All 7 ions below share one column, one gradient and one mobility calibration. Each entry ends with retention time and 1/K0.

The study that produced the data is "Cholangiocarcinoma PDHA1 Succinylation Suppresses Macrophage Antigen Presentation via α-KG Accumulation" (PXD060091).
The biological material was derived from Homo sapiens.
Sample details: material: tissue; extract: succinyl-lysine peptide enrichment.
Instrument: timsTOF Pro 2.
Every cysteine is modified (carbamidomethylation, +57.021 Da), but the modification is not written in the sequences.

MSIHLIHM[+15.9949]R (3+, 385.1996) RT 14.5 min; 1/K0 = 0.722
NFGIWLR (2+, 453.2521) RT 42.3 min; 1/K0 = 0.808
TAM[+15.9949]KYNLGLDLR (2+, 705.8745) RT 27.6 min; 1/K0 = 1.003
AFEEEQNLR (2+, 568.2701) RT 13.6 min; 1/K0 = 0.870
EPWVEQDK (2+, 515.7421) RT 14.0 min; 1/K0 = 0.841
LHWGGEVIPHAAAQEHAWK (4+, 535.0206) RT 25.9 min; 1/K0 = 0.828
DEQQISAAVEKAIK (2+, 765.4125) RT 32.0 min; 1/K0 = 1.043